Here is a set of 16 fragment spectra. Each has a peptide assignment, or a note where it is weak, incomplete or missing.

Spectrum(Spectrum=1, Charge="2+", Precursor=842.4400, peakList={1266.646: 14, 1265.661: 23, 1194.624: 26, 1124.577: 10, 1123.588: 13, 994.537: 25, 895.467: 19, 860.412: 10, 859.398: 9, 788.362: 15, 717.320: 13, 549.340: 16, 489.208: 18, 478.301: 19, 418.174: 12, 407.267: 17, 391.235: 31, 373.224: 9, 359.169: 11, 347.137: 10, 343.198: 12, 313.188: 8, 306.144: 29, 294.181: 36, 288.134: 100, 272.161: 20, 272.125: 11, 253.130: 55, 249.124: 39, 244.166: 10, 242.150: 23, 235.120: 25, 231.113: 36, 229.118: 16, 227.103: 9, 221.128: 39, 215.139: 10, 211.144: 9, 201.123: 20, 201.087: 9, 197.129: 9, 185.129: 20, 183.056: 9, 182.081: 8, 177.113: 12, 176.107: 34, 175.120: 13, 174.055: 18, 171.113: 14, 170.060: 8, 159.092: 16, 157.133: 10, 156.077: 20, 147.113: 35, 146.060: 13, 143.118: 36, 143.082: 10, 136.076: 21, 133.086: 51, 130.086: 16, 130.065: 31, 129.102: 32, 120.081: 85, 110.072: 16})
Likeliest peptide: FTGIAAEVW[Dioxidation]QAAIFK
Confidence: 90%
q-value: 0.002
Annotated peaks:
120.081 F immonium
129.102 y1-18
130.086 y1-17
143.082 internal AA
143.118 internal GI-28
147.113 y1
157.133 internal IA-28
159.092 W immonium
171.113 internal GI
185.129 internal IA
201.087 internal AE
201.123 internal EV-28
221.128 a2
229.118 internal EV
231.113 b2-18
242.150 internal GIA
249.124 b2
272.125 internal AAE
272.161 internal TGI
288.134 b3-18
294.181 y2
306.144 b3
313.188 internal GIAA
343.198 internal TGIA
347.137 internal W[Dioxidation]Q
407.267 y3
418.174 internal W[Dioxidation]QA
478.301 y4
489.208 internal W[Dioxidation]QAA
549.340 y5
895.467 y7
994.537 y8
1123.588 y9
1194.624 y10
1265.661 y11

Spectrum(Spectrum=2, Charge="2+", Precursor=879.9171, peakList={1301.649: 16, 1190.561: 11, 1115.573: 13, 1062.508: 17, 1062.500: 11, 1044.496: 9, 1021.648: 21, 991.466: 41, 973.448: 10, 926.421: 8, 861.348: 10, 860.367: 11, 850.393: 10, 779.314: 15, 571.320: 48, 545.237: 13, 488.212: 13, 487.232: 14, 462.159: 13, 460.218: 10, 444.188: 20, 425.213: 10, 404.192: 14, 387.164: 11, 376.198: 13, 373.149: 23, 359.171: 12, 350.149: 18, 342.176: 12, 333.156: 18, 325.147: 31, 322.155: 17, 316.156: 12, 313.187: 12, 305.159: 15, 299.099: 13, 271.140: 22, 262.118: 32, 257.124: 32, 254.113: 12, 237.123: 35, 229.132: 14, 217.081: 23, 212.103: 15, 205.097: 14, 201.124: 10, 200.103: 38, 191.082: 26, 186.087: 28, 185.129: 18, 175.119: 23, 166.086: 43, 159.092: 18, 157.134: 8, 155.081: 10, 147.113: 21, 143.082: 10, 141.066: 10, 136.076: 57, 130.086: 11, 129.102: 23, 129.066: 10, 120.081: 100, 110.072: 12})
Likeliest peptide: QAAAYGC[Carbamidomethyl]GVLAQFGGAAF
Confidence: 99%
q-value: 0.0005; Protein's organism: Spodoptera frugiperda
Annotated peaks:
120.081 F immonium
129.066 internal GA
136.076 Y immonium
143.082 internal AA
157.134 internal LA-28
166.086 y1
185.129 internal LA
186.087 internal GGA
200.103 b2
205.097 internal FG
237.123 y2
254.113 b3-17
257.124 internal GGAA
262.118 internal FGG
271.140 b3
313.187 internal LAQ
325.147 b4-17
333.156 internal QFG
342.176 b4
404.192 internal AQFG
487.232 b5-18
488.212 b5-17
545.237 b6-17
779.314 b8
860.367 b9-18
861.348 b9-17
973.448 b10-18
991.466 b10
1044.496 b11-18
1062.500 b11
1190.561 b12

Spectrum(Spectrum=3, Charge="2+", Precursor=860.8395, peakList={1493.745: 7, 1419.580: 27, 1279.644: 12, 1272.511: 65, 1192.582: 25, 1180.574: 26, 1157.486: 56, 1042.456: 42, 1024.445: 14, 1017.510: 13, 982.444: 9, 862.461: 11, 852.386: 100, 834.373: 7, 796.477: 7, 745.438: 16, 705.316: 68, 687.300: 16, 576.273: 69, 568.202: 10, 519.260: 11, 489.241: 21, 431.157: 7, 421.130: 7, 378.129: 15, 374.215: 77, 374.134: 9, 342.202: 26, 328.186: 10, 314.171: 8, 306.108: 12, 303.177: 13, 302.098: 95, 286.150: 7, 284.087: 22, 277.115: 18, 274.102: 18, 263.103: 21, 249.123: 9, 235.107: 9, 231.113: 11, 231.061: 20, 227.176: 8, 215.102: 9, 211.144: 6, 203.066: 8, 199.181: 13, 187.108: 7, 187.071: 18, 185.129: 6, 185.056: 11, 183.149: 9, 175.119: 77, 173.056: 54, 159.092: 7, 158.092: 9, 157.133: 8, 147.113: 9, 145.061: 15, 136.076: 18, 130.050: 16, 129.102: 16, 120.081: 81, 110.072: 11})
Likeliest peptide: DGEFDDW[Trp->Kynurenin]FESDAQR
Confidence: 90%
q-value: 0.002; Protein's organism: Spodoptera frugiperda
Annotated peaks:
120.081 F immonium
145.061 a2
158.092 y1-17
159.092 W immonium
173.056 b2
175.119 y1
185.056 internal SD-18
187.071 internal GE
203.066 internal SD
231.061 internal DD
235.107 internal FD-28
263.103 internal FD
274.102 a3
284.087 b3-18
286.150 y2-17
302.098 b3
303.177 y2
306.108 internal DW[Trp->Kynurenin]
374.215 y3
378.129 internal FDD
431.157 b4-18
489.241 y4
568.202 internal FDDW[Trp->Kynurenin]
576.273 y5
687.300 y6-18
705.316 y6
834.373 y7-18
852.386 y7
1024.445 y8-18
1042.456 y8
1157.486 y9
1272.511 y10
1419.580 y11

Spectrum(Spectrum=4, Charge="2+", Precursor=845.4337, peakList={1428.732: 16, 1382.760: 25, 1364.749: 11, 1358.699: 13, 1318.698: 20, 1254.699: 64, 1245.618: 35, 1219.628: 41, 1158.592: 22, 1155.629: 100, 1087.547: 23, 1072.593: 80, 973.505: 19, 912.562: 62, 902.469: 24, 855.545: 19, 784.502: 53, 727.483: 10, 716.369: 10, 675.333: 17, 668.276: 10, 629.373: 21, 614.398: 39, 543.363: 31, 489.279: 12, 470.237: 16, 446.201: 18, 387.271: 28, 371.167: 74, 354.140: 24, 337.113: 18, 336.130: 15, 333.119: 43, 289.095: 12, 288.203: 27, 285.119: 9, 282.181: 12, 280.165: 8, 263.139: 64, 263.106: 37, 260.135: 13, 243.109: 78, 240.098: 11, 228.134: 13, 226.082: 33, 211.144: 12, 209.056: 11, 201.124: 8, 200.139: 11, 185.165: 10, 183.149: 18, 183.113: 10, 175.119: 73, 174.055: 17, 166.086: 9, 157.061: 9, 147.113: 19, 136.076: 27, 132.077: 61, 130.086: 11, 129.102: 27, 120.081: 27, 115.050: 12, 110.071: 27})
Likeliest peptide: NQQVM[Oxidation]C[Carbamidomethyl]GAGLAGVVLR as its M+1 isotope
Confidence: 99%
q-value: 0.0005
Annotated peaks:
175.119 y1
200.139 internal QV-28
226.082 b2-17
228.134 internal QV
243.109 b2
288.203 y2
289.095 internal C[Carbamidomethyl]GA
354.140 b3-17
371.167 b3
387.271 y3
470.237 b4
543.363 y5
614.398 y6
727.483 y7
784.502 y8
855.545 y9
912.562 y10
1072.593 y11
1155.629 y12-64
1219.628 y12
1254.699 y13-64
1318.698 y13
1382.760 y14-64

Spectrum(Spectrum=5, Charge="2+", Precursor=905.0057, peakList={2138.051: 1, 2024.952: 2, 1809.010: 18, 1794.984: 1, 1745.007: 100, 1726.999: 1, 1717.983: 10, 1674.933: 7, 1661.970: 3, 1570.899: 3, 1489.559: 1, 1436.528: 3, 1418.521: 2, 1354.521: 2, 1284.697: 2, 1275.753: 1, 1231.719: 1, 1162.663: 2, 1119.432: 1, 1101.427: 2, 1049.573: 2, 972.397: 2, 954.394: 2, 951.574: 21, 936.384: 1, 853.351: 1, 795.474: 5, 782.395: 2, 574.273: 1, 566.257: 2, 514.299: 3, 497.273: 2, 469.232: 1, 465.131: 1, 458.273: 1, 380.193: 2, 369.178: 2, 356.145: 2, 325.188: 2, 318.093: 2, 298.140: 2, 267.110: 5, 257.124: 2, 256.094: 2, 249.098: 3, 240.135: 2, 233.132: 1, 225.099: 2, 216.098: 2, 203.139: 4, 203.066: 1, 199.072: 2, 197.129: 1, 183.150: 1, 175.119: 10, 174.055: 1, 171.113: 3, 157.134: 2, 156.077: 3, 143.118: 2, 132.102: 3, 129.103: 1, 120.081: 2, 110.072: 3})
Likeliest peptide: M[Oxidation]LQQLIDRPALPLER
Confidence: 90%
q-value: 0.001; Protein's organism: Spodoptera frugiperda
Annotated peaks:
175.119 y1
197.129 b2-64
233.132 a2
325.188 b3-64
497.273 y4-17
514.299 y4
795.474 y7
951.574 y8
1049.573 y9-17
1162.663 y10-17
1231.719 b11-64
1275.753 y11-17
1570.899 b14-64
1661.970 y14
1809.010 p

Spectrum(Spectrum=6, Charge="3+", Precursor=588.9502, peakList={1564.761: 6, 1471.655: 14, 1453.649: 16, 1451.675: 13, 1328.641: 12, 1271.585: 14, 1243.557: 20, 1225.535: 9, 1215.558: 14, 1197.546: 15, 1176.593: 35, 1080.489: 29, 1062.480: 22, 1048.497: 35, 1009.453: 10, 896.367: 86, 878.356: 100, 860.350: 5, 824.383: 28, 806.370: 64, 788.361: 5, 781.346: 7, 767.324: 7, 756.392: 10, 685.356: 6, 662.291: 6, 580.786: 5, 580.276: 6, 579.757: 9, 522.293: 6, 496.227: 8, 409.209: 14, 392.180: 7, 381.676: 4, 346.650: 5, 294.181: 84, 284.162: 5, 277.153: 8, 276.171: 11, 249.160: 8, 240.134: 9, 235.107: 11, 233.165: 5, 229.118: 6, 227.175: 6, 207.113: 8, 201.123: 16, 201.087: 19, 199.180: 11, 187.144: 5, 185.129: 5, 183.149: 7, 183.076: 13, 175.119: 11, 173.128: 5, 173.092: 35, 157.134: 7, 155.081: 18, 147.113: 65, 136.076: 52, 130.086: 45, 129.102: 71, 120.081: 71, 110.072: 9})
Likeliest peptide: EALSTLGADIAYIDFK and a calcium ion in place of two protons (+37.947 Da), position not fixed by the fragments
Confidence: 90%
Protein's organism: Spodoptera frugiperda
Annotated peaks:
120.081 F immonium
129.102 y1-18
130.086 y1-17
136.076 Y immonium
147.113 y1
157.134 internal AL-28
173.092 a2
173.128 internal LS-28
183.076 b2-18
185.129 internal AL
201.087 b2
201.123 internal LS
207.113 internal AY-28
229.118 internal ID
235.107 internal AY
276.171 y2-18
277.153 y2-17
294.181 y2
392.180 y3-17
409.209 y3
522.293 y4
685.356 y5
756.392 y6
878.356 b9-18
896.367 b9
1009.453 b10
1062.480 b11-18
1080.489 b11
1215.558 a12
1225.535 b12-18
1243.557 b12
1451.675 y13
1453.649 b14-18
1471.655 b14
1564.761 y14

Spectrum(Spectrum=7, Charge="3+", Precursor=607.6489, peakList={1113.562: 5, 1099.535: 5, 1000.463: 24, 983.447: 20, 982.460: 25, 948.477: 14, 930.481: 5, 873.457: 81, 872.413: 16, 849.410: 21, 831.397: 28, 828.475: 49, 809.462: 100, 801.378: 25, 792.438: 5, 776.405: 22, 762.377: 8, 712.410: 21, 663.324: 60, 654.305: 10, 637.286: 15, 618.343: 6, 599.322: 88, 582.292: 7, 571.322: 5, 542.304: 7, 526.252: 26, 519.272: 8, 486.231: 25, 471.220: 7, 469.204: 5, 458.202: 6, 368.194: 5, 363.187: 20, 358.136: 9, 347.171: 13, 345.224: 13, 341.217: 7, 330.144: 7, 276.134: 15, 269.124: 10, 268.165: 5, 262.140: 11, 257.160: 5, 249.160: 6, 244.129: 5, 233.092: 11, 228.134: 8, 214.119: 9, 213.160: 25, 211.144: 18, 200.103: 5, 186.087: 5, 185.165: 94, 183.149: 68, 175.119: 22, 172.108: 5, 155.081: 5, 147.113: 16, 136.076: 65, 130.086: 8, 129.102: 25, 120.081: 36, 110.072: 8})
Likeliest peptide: KN[Deamidated]GGQIYSVPIGGM[Oxidation]VQR
Confidence: 98%
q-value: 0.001; Protein's organism: Spodoptera frugiperda
Annotated peaks:
136.076 Y immonium
175.119 y1
228.134 internal IGG
244.129 b2
268.165 internal PIG
358.136 internal N[Deamidated]GGQ
469.204 b5-17
486.231 b5
542.304 y5-64
582.292 b6-17
599.322 y6-64
663.324 y6
712.410 y7-64
762.377 b7
776.405 y7
809.462 y8-64
831.397 b8-18
849.410 b8
873.457 y8
948.477 b9

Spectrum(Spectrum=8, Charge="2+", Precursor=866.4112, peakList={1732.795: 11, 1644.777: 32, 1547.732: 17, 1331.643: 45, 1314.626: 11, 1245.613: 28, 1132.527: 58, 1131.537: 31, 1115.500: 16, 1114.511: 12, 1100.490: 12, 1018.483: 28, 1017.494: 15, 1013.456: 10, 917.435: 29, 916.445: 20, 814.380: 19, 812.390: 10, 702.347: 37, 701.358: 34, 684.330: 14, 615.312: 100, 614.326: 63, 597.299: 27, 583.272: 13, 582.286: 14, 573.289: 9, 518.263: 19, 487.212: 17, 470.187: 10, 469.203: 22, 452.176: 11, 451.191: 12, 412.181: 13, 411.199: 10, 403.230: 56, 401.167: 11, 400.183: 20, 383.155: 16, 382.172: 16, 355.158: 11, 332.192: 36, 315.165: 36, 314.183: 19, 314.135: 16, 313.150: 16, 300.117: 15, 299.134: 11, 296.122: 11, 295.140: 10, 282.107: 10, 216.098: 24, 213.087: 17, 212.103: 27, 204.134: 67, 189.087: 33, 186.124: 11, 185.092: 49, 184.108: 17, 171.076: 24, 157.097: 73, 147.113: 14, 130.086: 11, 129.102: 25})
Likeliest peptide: SPNTSIN[Deamidated]TSQSPNAQGK
Confidence: 55%
Also possible: SPNTSINTSQSPN[Deamidated]AQGK 35%; SPNTSINTSQ[Deamidated]SPNAQGK 5%
The site of the modification is ambiguous.
Protein's organism: Spodoptera frugiperda
Annotated peaks (best match):
129.102 y1-18
130.086 y1-17
147.113 y1
157.097 a2
171.076 internal TS-18
184.108 internal PN-28
185.092 b2
186.124 y2-18
189.087 internal TS
204.134 y2
212.103 internal PN
216.098 internal NT
282.107 b3-17
295.140 internal PNT-18
299.134 b3
313.150 internal PNT
314.183 y3-18
315.165 y3-17
332.192 y3
382.172 b4-18
383.155 b4-17
400.183 b4
403.230 y4
411.199 internal PNAQ
469.203 b5-18
470.187 b5-17
487.212 b5
582.286 b6-18
583.272 b6-17
597.299 y6-17
614.326 y6
684.330 y7-17
701.358 y7
812.390 y8-17
814.380 y16-17^2
916.445 y9
1013.456 b10-18
1017.494 y10
1100.490 b11-18
1114.511 y11-18
1115.500 y11-17
1132.527 y11
1245.613 y12
1314.626 y13-18
1547.732 y15
1644.777 y16

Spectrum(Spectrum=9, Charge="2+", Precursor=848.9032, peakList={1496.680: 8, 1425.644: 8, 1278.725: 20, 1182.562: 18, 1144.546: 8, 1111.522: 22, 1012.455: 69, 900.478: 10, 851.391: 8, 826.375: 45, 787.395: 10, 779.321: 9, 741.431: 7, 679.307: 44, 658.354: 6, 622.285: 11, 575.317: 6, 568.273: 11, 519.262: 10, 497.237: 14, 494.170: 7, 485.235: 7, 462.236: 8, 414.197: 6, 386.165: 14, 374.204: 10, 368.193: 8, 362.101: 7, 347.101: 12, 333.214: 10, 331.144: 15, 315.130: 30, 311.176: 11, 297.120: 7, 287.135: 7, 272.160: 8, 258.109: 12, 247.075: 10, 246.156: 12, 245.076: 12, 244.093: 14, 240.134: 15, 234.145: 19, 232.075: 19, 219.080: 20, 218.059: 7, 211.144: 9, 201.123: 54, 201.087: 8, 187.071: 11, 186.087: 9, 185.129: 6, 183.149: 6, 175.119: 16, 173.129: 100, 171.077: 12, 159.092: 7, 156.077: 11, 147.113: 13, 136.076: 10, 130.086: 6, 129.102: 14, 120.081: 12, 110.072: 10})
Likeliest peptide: SIAGGEAVWFGC[Carbamidomethyl]EVSK
Confidence: 99%
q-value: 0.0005
Annotated peaks:
120.081 F immonium
129.102 y1-18
130.086 y1-17
147.113 y1
159.092 W immonium
173.129 a2
185.129 internal IA
186.087 internal AGG
187.071 internal GE
201.087 internal EA
201.123 b2
218.059 internal GC[Carbamidomethyl]
234.145 y2
244.093 internal GGE
258.109 internal GEA
272.160 b3
315.130 internal AGGE
333.214 y3
347.101 internal GC[Carbamidomethyl]E
368.193 b5-18
494.170 internal FGC[Carbamidomethyl]E
497.237 b6-18
568.273 b7-18
622.285 y5
679.307 y6
826.375 y7
1012.455 y8
1111.522 y9
1182.562 y10
1425.644 y13
1496.680 y14

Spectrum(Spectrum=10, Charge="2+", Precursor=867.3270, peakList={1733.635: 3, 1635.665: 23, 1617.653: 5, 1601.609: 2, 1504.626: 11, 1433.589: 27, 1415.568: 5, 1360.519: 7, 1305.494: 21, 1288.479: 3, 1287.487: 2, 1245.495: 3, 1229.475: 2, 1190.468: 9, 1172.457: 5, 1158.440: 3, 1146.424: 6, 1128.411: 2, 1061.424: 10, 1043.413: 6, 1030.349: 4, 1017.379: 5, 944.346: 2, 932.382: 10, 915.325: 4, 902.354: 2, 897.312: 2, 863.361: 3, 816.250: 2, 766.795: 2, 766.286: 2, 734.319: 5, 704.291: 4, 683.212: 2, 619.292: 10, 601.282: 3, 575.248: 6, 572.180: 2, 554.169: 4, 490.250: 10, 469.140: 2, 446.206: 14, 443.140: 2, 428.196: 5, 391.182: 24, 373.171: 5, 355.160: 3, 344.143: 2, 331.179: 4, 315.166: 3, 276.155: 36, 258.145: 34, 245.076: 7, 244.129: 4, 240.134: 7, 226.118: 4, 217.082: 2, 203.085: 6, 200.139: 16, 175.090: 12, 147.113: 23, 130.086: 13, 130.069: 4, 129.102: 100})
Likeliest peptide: MAKDEES[Phospho]EDEVDEK
Confidence: 99%
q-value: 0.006
Annotated peaks:
129.102 y1-18
130.086 y1-17
147.113 y1
175.090 a2
200.139 internal AK
203.085 b2
217.082 internal DE-28
244.129 internal KD
245.076 internal DE
258.145 y2-18
276.155 y2
315.166 internal AKD
331.179 b3
344.143 internal DEV
373.171 y3-18
391.182 y3
428.196 b4-18
446.206 b4
490.250 y4
575.248 b5
601.282 y5-18
619.292 y5
704.291 b6
734.319 y6
766.286 y12^2
863.361 y7
902.354 b8-98
932.382 y8-98
1017.379 b9-98
1061.424 y9-98
1146.424 b10-98
1190.468 y10-98
1245.495 b11-98
1305.494 y11-98
1360.519 b12-98
1433.589 y12-98
1504.626 y13-98
1733.635 p

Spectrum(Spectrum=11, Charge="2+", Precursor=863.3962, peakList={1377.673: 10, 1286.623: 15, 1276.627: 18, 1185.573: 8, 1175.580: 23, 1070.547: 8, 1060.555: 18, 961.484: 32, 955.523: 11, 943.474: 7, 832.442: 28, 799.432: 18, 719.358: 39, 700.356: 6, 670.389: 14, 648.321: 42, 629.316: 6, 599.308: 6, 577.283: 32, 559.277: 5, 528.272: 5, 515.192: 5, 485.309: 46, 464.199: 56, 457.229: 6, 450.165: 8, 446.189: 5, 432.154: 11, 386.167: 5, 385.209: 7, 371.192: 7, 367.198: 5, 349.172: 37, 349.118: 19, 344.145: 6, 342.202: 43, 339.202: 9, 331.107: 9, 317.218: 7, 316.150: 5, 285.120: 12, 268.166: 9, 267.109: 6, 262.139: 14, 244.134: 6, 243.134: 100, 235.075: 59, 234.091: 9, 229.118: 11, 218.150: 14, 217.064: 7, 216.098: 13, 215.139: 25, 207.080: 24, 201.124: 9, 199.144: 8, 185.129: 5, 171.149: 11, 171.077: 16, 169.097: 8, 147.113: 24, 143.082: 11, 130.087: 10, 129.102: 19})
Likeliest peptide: M[Oxidation]SNTTDVELAAIDSDK
Confidence: 99%
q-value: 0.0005
Annotated peaks:
129.102 y1-18
130.087 y1-17
143.082 internal AA
147.113 y1
171.077 b2-64
185.129 internal LA
201.124 internal VE-28
207.080 a2
215.139 internal EL-28
216.098 internal NT
217.064 b2-18
229.118 internal VE
235.075 b2
243.134 internal EL
262.139 y2
285.120 b3-64
316.150 internal TDV
331.107 b3-18
342.202 internal VEL
344.145 internal DVE
349.118 b3
349.172 y3
371.192 internal AAID
385.209 internal ELAA
386.167 b4-64
432.154 b4-18
446.189 y4-18
450.165 b4
457.229 internal DVEL
464.199 y4
559.277 y5-18
577.283 y5
648.321 y6
719.358 y7
832.442 y8
943.474 y9-18
961.484 y9
1060.555 y10
1175.580 y11
1276.627 y12
1377.673 y13

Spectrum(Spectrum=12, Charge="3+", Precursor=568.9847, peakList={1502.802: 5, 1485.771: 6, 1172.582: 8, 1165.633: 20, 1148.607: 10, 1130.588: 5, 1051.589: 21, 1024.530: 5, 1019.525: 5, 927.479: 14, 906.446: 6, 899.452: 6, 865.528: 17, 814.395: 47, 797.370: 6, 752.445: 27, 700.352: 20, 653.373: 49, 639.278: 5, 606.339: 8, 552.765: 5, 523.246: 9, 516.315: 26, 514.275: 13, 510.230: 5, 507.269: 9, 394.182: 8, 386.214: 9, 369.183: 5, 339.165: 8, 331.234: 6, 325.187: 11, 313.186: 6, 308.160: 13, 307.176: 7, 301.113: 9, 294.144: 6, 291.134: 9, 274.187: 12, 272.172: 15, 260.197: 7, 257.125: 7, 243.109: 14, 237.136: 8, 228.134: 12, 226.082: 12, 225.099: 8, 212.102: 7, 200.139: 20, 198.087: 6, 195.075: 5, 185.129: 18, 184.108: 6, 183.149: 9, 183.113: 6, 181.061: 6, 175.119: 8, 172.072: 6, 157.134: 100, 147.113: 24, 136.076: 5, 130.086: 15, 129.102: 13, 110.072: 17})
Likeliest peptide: AIQNLNGEIVHGQAIK
Confidence: 99%
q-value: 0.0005; Protein's organism: Spodoptera frugiperda
Annotated peaks:
110.072 H immonium
129.102 y1-18
130.086 y1-17
147.113 y1
157.134 a2
172.072 internal NG
185.129 b2
200.139 internal NL-28
228.134 internal NL
237.136 internal VH
243.109 internal QN
257.125 internal GQA
260.197 y2
301.113 internal NGE
313.186 b3
331.234 y3
394.182 internal HGQA
516.315 y5
653.373 y6
752.445 y7
865.528 y8
1051.589 y10
1148.607 y11-17
1165.633 y11
1502.802 y14-18

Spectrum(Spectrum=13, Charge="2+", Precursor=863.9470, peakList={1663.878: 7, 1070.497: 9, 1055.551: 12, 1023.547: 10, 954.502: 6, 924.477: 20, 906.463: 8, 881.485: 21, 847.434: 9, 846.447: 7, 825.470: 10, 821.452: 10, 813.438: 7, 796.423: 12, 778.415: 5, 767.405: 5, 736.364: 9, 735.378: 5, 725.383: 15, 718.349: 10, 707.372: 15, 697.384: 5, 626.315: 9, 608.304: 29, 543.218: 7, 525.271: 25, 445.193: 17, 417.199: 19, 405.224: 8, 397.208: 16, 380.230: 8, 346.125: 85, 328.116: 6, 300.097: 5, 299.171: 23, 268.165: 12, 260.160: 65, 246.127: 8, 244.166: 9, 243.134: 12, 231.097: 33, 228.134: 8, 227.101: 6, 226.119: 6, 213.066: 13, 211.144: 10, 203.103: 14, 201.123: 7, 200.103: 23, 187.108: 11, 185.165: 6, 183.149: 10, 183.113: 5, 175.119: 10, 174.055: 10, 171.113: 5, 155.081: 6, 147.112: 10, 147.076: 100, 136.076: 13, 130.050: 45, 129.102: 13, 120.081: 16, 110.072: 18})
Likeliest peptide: TEDVPLGEQTVAQVLQ
Confidence: 90%
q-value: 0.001
Annotated peaks:
130.050 y1-17
147.076 y1
171.113 internal LG
183.113 internal TV-18
183.149 internal PL-28
200.103 internal AQ
201.123 internal TV
203.103 a2
211.144 internal PL
228.134 internal QV
231.097 b2
243.134 y2-17
260.160 y2
268.165 internal PLG
299.171 internal VAQ
328.116 b3-18
346.125 b3
397.208 internal PLGE
417.199 a4
445.193 b4
525.271 internal PLGEQ
626.315 internal PLGEQT
1070.497 b10

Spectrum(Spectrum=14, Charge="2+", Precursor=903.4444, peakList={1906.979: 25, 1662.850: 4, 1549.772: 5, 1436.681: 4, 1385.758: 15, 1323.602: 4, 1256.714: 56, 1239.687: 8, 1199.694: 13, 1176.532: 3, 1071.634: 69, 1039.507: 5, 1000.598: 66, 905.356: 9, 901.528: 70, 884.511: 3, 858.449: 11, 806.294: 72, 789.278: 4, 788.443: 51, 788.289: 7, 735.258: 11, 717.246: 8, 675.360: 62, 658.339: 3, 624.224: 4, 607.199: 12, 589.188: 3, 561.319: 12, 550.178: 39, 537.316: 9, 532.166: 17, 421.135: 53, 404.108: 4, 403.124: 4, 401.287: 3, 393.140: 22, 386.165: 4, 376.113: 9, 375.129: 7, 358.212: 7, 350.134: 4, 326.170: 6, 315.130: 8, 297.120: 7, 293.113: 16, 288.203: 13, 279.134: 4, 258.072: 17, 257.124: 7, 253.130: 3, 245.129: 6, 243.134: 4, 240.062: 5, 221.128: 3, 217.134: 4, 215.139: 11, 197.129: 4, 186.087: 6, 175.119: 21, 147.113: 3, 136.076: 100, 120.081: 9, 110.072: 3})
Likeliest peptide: [Formyl]-NDYEGQAVLINC[Carbamidomethyl]LLR
Confidence: 85%
Also possible: other 15%
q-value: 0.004
Annotated peaks:
136.076 Y immonium
175.119 y1
186.087 internal GQ
240.062 b2-18
257.124 internal GQA
258.072 b2
288.203 y2
293.113 internal YE
297.120 internal EGQ-18
315.130 internal EGQ
350.134 internal YEG
386.165 internal EGQA
393.140 a3
401.287 y3
403.124 b3-18
404.108 b3-17
421.135 b3
532.166 b4-18
550.178 b4
561.319 y4
589.188 b5-18
607.199 b5
658.339 y5-17
675.360 y5
717.246 b6-18
735.258 b6
788.289 b7-18
788.443 y6
806.294 b7
884.511 y7-17
901.528 y7
905.356 b8
1000.598 y8
1071.634 y9
1199.694 y10
1239.687 y11-17
1256.714 y11
1385.758 y12

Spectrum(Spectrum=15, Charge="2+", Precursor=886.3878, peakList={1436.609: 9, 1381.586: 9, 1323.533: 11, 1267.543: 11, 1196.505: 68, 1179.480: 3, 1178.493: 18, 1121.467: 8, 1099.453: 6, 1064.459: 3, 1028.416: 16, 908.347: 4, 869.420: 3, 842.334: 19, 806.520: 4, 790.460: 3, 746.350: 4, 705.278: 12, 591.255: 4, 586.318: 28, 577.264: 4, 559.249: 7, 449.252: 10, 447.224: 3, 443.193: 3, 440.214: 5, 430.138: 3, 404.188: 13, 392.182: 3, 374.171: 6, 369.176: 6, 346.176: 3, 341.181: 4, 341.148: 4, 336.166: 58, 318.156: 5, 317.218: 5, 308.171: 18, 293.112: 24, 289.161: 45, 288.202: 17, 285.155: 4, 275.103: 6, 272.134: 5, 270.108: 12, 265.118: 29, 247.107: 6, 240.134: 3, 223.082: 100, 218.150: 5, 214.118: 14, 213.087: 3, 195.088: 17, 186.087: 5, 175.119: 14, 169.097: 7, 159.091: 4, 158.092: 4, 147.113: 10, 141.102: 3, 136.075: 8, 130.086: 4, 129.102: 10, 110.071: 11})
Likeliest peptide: [Formyl]-GHIISDGGC[Carbamidomethyl]TC[Carbamidomethyl]PGDVAK
Confidence: 85%
Also possible: other 15%
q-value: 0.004
Annotated peaks:
110.071 H immonium
129.102 y1-18
130.086 y1-17
147.113 y1
195.088 a2
218.150 y2
223.082 b2
270.108 internal PGD
308.171 a3
317.218 y3
318.156 b3-18
336.166 b3
369.176 internal PGDV
374.171 b8-18^2
430.138 internal C[Carbamidomethyl]PGD
440.214 internal PGDVA
449.252 b4
586.318 y6
746.350 y7
1121.467 y11
1323.533 y13
1436.609 y14

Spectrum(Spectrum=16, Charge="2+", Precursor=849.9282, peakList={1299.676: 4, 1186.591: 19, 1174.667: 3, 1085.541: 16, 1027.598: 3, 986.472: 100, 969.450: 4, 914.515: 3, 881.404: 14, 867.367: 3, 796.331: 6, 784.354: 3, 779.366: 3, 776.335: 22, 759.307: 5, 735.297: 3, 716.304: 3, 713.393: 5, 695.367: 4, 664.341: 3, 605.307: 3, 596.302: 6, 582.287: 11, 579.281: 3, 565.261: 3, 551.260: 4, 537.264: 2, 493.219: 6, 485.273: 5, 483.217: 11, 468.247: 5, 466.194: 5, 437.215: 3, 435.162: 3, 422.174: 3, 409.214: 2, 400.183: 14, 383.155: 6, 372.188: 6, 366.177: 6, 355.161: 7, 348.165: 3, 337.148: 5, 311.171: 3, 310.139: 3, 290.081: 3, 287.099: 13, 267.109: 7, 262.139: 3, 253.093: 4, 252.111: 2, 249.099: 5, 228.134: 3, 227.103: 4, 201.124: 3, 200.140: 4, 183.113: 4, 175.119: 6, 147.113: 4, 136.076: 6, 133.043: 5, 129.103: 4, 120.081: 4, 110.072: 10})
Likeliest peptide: IN[Deamidated]GNLTVPLPGEASC[Carbamidomethyl]R
Confidence: 55%
Also possible: INGN[Deamidated]LTVPLPGEASC[Carbamidomethyl]R 45%
The site of the modification is ambiguous.
Annotated peaks (best match):
133.043 C(cam) immonium
175.119 y1
200.140 internal NL-28
201.124 a2
228.134 internal NL
287.099 internal N[Deamidated]GN
355.161 internal PGEA
372.188 a4
383.155 b4-17
400.183 b4
493.219 y4
596.302 b6-18
695.367 b7-18
759.307 y7-17
776.335 y7
969.450 y9-17
986.472 y9
1085.541 y10
1186.591 y11
1299.676 y12

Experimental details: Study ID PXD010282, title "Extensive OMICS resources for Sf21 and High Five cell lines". Species in the dataset: Spodoptera frugiperda and Trichoplusia ni. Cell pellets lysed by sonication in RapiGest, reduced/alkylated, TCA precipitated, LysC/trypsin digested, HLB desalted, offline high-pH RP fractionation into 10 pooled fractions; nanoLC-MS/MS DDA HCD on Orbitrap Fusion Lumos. The enzyme used for digestion was trypsin. Processing: isotope clusters collapsed and converted to charge 1; other peaks left as measured.